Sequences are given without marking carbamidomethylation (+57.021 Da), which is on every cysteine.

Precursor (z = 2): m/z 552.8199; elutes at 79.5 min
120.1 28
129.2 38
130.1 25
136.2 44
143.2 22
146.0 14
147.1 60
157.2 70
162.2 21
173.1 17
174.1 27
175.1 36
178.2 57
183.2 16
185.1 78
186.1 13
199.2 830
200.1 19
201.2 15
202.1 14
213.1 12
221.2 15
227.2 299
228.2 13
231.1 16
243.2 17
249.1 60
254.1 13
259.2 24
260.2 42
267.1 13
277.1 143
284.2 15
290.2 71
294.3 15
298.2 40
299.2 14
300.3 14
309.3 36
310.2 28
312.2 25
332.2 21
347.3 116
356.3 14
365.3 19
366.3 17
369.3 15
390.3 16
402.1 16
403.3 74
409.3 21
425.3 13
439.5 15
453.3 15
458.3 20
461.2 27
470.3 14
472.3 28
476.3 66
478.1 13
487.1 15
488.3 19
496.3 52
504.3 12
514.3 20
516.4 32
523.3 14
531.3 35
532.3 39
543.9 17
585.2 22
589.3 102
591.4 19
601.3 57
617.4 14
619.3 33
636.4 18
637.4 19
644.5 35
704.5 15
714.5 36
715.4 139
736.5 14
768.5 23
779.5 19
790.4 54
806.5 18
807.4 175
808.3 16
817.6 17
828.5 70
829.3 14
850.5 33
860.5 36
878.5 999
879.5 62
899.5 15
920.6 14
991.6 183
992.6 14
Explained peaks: y1 = 147.1 | a2 = 199.2 | b2 = 227.2 | y2 = 260.2 | b3 = 298.2 | y3 = 347.3 | y4 = 476.3 | y8 2+ = 496.3 | b4 = 516.4 | y5 = 589.3 | a5 = 601.3 | y6-NH3 = 790.4 | y6 = 807.4 | y6 isotope = 808.3 | y7-H2O = 860.5 | y7 = 878.5 | y7 isotope = 879.5 | y8 = 991.6 | y8 isotope = 992.6
Best hit: LLAW[Dioxidation]LESIK
Est. probability: 0.90
Mods: dioxidation on W4 | Calculated monoisotopic mass: 1103.6227 Da | Mass error: +2.3 ppm | Explained intensity: 59% | Cleavages seen: 8 of 8 | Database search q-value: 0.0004 | Stretches of unproven order: none

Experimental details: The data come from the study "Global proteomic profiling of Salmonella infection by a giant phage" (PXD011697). Sampled organism(s): Salmonella phage SPN3US. Recorded for this sample: material: cells; medium: M9CA medium with glucose. enzyme=trypsin. Instrument used: Orbitrap Fusion Lumos. Fragment masses are of low resolution, good to about 0.5 m/z.